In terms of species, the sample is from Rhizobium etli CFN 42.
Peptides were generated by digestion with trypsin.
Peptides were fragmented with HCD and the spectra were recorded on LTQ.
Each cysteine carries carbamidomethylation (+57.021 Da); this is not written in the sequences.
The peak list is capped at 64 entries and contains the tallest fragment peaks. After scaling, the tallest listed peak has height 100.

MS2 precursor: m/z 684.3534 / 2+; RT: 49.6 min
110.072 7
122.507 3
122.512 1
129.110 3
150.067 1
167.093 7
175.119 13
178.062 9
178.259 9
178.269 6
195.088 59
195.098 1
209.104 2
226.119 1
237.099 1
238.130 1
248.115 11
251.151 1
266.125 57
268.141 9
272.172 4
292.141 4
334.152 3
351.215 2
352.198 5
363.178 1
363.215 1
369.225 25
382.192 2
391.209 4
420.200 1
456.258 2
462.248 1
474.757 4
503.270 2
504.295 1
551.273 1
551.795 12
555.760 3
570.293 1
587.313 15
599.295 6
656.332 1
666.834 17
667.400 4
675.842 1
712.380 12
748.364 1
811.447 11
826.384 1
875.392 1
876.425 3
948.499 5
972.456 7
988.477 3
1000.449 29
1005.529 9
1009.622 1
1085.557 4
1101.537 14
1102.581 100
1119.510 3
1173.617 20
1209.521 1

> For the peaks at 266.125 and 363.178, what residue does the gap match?
A gap of 97.053 fits proline (P), residue mass 97.053.

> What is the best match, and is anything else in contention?
GHAPGHVIYFNR [almost certain, 99%]

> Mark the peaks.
[(110.072, "H immonium"), (167.093, "a2"), (175.119, "y1"), (195.088, "b2"), (209.104, "internal-HA"), (226.119, "internal-APG"), (238.130, "a3"), (248.115, "b3-H2O"), (266.125, "b3"), (292.141, "internal-PGH"), (363.178, "b4"), (391.209, "internal-PGHV"), (420.200, "b5"), (474.757, "y7^2+"), (503.270, "y8^2+"), (504.295, "internal-PGHVI"), (551.795, "y9^2+"), (587.313, "y10^2+"), (599.295, "y4"), (656.332, "b7"), (675.842, "parent-NH3^2+"), (712.380, "y5"), (811.447, "y6"), (948.499, "y7"), (1005.529, "y8"), (1085.557, "y9-NH3"), (1102.581, "y9"), (1173.617, "y10")]

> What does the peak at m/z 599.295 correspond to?
Identity of m/z 599.295: y4 - the last 4 residues (YFNR), charge 1+.

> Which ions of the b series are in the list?
b2, b3, b4, b5 and b7.

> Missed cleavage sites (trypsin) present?
None present.

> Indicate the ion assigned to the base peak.
The ion observed at m/z 1102.581 is y9. It represents the last 9 residues (PGHVIYFNR), charge 1+.